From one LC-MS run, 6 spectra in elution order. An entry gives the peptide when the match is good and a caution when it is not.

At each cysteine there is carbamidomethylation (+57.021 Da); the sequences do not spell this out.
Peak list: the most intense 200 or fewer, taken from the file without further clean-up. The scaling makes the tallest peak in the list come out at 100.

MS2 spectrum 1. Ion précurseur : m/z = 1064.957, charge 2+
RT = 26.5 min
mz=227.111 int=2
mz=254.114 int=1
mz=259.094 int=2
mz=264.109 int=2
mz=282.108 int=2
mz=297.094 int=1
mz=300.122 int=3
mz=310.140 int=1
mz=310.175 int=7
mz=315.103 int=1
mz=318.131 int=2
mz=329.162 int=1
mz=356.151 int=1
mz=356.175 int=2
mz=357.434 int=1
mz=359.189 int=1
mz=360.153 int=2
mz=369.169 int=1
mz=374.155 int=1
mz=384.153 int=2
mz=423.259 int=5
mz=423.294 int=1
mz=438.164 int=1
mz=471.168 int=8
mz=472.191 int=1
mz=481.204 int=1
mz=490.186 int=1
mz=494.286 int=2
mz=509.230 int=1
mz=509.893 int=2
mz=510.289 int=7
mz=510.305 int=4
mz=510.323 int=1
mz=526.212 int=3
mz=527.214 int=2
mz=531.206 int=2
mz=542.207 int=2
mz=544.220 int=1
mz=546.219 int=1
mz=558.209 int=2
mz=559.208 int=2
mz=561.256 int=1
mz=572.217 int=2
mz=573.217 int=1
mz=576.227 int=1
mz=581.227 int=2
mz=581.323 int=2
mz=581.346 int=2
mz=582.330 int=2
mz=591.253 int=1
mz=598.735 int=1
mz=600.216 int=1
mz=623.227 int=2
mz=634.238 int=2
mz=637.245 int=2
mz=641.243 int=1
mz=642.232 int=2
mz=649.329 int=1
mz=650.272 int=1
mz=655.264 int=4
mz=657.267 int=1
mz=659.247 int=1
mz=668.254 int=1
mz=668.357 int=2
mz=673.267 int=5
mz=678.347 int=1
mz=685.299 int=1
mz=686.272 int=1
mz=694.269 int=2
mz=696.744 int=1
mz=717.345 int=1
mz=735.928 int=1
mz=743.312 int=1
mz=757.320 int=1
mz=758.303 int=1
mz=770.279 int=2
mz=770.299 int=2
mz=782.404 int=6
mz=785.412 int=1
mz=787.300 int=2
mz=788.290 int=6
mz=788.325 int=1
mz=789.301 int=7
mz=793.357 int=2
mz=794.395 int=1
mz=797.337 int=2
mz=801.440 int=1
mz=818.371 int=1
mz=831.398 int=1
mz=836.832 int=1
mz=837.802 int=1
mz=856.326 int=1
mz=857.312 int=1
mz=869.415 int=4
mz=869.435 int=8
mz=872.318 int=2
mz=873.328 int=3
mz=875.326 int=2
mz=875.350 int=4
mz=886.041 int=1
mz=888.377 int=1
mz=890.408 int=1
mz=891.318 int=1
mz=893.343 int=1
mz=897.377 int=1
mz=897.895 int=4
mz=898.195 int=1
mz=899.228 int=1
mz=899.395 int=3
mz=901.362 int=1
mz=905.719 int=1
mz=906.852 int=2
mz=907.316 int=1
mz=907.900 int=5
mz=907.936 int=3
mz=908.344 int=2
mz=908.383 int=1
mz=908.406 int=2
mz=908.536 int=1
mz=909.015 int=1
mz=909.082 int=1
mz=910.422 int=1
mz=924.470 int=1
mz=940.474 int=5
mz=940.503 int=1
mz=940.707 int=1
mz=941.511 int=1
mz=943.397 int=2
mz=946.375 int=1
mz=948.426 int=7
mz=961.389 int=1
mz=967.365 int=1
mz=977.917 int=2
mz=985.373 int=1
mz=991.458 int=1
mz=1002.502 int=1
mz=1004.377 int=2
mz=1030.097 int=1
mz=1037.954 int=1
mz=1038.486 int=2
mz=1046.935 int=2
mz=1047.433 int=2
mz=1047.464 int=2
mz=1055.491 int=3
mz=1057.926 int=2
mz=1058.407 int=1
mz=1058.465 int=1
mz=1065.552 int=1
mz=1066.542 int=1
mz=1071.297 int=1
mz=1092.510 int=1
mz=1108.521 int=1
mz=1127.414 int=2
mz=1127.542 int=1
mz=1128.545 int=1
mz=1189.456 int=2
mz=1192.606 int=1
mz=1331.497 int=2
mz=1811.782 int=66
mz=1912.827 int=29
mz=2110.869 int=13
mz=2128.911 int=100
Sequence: ESTPEEDSKADASNSASLYK
Confidence: 90%
Cleavages seen: 14 of 19; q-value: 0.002; Residues whose order the peaks leave open: E1-T3, P4-E5, K9-A10, Y19-K20
Ion assignments:
471.168: int. PEED
869.435: y8
948.426: y18-NH3²⁺
310.175: y2
510.289: y4
788.290: b7
782.404: y7
673.267: b6
940.474: y9
423.259: y3
655.264: b6-H2O
897.895: y17-NH3²⁺
526.212: b5-H2O
1055.491: y10
300.122: b3-H2O
668.357: y6
360.153: int. ASNS
770.279: b7-H2O
527.214: b5-H2O 13C
875.326: b8
581.323: y5
1038.486: y10-NH3
318.131: b3
793.357: y15²⁺
544.220: b5
359.189: int. SASL
991.458: y19-H2O²⁺
857.312: b8-H2O
1108.521: y11-H2O

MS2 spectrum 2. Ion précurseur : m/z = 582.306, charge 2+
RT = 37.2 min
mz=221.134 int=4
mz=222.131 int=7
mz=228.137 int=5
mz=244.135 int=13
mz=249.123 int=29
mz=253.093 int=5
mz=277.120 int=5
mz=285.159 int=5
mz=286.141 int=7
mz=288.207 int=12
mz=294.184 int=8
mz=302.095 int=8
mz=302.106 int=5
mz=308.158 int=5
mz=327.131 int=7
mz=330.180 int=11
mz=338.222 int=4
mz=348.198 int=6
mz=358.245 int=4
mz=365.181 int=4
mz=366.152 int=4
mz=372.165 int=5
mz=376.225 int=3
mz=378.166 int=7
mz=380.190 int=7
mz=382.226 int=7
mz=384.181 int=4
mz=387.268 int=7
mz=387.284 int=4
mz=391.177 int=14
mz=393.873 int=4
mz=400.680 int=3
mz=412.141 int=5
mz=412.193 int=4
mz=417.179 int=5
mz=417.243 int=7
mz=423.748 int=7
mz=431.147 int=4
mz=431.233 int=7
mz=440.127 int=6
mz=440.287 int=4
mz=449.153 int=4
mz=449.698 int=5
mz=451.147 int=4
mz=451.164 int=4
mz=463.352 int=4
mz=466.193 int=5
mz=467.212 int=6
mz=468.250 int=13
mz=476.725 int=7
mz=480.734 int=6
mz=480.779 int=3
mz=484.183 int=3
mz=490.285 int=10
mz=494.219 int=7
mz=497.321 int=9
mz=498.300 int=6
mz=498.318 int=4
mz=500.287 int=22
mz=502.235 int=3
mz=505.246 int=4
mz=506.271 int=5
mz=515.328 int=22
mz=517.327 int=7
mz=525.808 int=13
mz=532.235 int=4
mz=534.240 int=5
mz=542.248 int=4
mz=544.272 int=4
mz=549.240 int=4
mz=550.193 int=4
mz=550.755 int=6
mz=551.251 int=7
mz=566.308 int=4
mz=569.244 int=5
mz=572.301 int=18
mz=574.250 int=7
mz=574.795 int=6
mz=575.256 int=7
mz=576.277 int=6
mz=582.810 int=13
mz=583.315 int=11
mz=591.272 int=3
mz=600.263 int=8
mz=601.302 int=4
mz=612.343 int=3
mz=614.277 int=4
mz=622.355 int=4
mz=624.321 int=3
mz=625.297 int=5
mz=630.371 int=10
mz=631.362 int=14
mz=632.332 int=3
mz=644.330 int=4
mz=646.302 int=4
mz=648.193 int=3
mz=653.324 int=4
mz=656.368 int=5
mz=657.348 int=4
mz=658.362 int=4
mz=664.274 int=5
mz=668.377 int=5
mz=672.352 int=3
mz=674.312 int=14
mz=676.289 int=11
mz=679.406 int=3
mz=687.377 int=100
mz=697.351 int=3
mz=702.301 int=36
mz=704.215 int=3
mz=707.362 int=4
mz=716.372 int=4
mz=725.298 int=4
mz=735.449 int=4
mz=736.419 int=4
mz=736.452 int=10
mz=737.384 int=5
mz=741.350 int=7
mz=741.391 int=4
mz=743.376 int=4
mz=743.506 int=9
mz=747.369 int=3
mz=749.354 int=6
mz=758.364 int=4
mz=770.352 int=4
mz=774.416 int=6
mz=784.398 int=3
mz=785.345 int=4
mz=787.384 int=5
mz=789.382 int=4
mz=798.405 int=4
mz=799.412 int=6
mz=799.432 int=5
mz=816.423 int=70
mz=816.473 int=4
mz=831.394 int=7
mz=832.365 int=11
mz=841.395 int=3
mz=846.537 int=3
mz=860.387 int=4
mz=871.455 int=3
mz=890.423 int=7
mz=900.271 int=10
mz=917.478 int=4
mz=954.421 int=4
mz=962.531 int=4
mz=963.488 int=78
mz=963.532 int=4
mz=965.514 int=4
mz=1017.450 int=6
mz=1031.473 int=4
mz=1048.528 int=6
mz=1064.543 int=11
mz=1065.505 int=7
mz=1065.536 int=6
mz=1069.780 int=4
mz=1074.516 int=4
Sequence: VTFEGDQVLR
Confidence: 95%
Cleavages seen: 7 of 9; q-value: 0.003; Residues whose order the peaks leave open: G5-D6, L9-R10
Ion assignments:
687.377: y6
963.488: y8
816.423: y7
515.328: y4
288.207: y2
330.180: b3-H2O
1064.543: y9
497.321: y4-H2O
387.268: y3
378.166: int. TFE
498.300: y4-NH3
348.198: b3
798.405: y7-H2O
612.343: y5-H2O

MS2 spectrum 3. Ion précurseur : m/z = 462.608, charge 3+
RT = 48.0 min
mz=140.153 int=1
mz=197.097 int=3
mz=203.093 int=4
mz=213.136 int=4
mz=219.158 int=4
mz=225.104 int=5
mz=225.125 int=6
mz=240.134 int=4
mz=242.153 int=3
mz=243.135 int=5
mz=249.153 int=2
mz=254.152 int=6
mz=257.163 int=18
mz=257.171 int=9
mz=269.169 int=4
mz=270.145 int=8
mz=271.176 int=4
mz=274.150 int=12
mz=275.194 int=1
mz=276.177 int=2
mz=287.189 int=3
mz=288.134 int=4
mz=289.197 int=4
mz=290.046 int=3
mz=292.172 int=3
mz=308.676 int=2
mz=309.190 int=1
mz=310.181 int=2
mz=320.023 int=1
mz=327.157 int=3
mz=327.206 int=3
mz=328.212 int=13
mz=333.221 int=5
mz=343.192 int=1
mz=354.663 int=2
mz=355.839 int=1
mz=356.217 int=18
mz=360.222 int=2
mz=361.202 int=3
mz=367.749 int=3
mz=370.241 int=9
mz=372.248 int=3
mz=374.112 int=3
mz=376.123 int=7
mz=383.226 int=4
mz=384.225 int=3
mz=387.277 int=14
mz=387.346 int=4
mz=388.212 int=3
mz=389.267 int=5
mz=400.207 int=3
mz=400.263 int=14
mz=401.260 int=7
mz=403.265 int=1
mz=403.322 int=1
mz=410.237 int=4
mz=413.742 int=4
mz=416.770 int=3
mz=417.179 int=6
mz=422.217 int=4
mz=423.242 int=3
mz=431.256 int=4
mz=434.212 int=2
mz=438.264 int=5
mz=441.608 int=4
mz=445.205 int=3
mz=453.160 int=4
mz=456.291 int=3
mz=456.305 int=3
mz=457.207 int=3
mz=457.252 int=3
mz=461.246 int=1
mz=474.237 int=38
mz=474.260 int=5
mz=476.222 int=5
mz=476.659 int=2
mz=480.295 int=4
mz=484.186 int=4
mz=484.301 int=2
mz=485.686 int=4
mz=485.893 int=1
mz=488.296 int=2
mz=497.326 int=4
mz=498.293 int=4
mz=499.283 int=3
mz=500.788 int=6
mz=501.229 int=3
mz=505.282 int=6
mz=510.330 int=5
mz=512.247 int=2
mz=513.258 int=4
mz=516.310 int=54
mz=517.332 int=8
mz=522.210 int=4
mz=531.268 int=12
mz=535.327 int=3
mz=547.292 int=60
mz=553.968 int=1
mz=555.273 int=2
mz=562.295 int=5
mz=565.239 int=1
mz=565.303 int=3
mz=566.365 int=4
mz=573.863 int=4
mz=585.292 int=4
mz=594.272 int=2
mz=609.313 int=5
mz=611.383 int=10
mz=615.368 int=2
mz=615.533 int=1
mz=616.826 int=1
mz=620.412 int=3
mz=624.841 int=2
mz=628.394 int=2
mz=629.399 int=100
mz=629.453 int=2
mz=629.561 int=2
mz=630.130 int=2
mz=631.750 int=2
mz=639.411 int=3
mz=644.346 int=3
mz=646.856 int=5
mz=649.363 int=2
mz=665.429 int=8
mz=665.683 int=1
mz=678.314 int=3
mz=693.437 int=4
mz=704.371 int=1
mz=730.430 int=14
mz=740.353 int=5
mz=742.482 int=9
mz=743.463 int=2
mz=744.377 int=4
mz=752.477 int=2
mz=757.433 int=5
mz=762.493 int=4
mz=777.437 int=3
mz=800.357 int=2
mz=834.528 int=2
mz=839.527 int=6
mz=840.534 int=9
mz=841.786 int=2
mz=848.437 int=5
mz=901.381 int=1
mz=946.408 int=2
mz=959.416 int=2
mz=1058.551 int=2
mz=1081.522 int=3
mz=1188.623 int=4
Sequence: no reliable match

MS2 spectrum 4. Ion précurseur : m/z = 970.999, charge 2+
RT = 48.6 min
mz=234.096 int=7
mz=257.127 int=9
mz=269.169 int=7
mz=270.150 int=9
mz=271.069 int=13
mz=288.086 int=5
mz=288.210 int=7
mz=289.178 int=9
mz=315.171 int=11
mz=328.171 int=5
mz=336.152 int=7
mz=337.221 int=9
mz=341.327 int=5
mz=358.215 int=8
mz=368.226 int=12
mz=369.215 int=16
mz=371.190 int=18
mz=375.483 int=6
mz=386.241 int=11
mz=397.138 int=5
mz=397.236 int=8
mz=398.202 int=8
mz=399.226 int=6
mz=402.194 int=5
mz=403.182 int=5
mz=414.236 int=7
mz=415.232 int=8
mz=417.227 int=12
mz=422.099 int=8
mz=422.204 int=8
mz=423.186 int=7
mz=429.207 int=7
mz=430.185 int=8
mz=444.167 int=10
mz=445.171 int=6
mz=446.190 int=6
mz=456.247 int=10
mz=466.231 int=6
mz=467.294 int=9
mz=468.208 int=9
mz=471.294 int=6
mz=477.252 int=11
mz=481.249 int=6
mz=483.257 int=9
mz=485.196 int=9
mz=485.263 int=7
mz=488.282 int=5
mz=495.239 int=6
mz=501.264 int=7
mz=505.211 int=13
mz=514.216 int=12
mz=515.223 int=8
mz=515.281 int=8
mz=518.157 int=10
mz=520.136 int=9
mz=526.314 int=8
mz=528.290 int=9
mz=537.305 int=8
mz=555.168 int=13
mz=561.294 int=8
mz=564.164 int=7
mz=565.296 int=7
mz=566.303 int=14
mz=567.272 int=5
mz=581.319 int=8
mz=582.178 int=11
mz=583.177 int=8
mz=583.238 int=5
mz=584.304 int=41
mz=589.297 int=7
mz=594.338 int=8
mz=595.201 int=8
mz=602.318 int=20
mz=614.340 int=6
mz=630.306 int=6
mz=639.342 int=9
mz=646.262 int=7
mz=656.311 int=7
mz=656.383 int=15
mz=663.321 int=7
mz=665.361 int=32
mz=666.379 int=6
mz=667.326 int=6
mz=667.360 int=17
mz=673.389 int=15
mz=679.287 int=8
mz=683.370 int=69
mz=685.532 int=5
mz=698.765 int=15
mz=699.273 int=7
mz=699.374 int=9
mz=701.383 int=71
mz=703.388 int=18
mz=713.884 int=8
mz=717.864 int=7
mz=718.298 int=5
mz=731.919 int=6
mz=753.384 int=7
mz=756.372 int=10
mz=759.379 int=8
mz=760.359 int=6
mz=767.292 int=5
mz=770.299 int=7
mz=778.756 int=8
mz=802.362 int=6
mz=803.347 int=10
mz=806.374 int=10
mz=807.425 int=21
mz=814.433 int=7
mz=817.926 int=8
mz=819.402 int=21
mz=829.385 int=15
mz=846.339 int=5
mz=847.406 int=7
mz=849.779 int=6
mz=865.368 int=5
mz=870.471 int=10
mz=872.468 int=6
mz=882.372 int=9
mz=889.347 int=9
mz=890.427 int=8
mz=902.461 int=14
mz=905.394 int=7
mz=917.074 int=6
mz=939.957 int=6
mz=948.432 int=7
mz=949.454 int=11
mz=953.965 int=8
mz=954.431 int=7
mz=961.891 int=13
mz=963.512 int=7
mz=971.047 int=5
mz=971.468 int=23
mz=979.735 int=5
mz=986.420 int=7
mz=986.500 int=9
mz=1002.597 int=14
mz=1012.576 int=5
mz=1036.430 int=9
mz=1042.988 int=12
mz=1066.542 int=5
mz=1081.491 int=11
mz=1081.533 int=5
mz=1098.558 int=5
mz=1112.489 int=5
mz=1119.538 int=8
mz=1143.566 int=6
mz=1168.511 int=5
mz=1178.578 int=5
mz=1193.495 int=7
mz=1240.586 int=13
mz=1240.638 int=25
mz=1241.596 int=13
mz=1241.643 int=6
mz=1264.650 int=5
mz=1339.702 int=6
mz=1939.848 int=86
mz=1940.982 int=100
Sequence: GTGVVTSVPSDAPDDIAALR
Confidence: 25%
Ion assignments:
701.383: b8
683.370: b8-H2O
584.304: b7-H2O
1240.638: y12
602.318: b7
673.389: a8
386.241: a5
315.171: b4
870.471: y8
515.281: b6
288.210: y2
414.236: b5
1241.643: y12 13C
1339.702: y13
1143.566: y11

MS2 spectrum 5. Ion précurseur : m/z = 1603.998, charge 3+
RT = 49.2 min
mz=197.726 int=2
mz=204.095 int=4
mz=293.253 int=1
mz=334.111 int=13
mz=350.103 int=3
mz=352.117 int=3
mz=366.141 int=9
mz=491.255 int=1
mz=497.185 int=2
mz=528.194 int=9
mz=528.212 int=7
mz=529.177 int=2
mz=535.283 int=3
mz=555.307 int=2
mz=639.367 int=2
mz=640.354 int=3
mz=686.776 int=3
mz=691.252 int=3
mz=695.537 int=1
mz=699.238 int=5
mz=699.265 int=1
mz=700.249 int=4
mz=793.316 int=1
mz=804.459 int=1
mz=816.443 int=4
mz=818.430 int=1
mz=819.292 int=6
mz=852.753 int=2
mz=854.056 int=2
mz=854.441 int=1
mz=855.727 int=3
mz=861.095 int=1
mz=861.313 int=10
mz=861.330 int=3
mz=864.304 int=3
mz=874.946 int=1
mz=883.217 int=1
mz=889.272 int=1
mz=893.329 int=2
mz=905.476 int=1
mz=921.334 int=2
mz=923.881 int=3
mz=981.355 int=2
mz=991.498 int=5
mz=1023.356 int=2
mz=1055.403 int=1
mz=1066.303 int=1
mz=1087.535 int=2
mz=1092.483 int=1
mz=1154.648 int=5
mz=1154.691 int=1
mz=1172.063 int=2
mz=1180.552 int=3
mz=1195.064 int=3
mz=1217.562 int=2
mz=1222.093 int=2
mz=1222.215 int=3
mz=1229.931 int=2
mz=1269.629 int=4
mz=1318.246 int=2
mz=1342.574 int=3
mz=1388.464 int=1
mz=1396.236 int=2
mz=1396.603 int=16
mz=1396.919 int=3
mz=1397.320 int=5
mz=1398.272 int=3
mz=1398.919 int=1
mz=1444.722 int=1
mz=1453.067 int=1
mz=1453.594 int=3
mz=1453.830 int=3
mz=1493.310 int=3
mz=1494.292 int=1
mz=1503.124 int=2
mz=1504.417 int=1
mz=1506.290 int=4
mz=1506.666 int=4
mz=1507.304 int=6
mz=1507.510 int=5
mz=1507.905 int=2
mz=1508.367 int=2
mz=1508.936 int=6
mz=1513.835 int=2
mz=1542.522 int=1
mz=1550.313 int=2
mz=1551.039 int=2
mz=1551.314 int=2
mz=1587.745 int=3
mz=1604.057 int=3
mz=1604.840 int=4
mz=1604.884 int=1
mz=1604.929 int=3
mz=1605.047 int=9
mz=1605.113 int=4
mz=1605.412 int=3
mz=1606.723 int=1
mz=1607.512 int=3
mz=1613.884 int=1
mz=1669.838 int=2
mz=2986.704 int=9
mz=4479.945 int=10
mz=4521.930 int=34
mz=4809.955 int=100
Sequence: no confident match

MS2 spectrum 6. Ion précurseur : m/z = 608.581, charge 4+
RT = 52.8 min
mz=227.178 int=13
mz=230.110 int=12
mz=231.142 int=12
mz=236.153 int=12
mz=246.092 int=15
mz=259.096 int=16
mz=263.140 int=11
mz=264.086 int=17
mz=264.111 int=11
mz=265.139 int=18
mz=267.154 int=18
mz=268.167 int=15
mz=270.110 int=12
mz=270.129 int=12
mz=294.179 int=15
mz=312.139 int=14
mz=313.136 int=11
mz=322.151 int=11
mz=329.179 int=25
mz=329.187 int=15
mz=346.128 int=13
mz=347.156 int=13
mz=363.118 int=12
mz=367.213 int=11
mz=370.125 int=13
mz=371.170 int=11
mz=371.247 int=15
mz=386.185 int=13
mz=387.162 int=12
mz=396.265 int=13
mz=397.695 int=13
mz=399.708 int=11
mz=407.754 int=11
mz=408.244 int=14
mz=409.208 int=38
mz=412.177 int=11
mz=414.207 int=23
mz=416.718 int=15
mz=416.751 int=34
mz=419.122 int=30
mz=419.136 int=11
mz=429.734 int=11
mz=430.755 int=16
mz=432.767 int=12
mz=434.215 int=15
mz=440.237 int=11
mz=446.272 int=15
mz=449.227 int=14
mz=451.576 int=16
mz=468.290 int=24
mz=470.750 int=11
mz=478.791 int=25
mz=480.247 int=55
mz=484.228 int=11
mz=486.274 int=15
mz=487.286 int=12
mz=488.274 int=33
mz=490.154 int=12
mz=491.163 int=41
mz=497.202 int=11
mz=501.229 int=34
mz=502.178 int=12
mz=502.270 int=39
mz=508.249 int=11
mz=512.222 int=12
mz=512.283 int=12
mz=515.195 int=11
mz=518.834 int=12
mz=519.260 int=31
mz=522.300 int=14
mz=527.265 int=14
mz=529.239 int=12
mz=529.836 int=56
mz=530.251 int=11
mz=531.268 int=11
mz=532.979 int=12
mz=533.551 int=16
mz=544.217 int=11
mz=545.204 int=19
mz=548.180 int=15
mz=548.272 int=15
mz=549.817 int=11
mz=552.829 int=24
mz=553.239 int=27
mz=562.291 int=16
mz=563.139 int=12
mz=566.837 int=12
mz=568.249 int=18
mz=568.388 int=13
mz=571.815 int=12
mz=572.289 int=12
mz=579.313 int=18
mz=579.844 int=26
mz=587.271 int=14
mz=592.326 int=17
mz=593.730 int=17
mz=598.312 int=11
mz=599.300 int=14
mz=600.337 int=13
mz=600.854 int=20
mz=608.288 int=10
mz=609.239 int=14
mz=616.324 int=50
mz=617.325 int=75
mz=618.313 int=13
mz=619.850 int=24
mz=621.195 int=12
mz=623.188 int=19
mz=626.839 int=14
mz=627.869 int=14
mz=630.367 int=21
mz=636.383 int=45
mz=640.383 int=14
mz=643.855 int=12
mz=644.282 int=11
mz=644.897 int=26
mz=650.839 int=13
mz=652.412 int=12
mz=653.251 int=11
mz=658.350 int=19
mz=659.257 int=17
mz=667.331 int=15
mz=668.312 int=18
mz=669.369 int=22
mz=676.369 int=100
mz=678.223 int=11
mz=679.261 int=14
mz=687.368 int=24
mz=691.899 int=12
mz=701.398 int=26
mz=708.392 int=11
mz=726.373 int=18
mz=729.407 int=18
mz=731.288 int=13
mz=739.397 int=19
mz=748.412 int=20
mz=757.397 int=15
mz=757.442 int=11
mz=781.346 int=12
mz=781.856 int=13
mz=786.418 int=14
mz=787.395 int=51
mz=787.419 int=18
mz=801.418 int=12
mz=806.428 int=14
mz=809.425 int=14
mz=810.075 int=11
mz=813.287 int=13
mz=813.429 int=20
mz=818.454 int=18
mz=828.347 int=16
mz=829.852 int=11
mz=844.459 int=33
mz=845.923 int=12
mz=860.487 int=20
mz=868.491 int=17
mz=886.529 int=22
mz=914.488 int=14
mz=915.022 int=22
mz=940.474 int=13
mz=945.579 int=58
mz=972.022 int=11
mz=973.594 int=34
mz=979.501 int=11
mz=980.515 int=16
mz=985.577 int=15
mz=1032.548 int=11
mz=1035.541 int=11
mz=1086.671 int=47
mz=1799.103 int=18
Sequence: RLGKYELLINAQPMQPVADFK
Confidence: 98%
Cleavages seen: 10 of 20; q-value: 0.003; Residues whose order the peaks leave open: R1-L7, Q12-Q15, F20-K21
Ion assignments:
676.369: y6
480.247: y4
787.395: y7-NH3
616.324: y11²⁺
1086.671: b9
636.383: b11²⁺
409.208: y3
973.594: b8
478.791: b8-NH3²⁺
600.854: b10²⁺
860.487: b7
658.350: y6-H2O
729.407: b6-H2O
579.313: y5
430.755: b7²⁺
980.515: y17-NH3²⁺
562.291: y5-NH3
294.179: y2
268.167: int. PVA
627.869: b11-NH3²⁺
786.418: y14²⁺
572.289: y10-NH3²⁺
691.899: b12-NH3²⁺
508.249: y9-NH3²⁺

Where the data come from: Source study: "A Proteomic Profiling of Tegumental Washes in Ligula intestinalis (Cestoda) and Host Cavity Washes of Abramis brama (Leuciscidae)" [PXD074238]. The sample: extract: PBS wash with protease inhibitors. Cleaved with trypsin. The mass spectrometer used for acquisition was timsTOF Pro.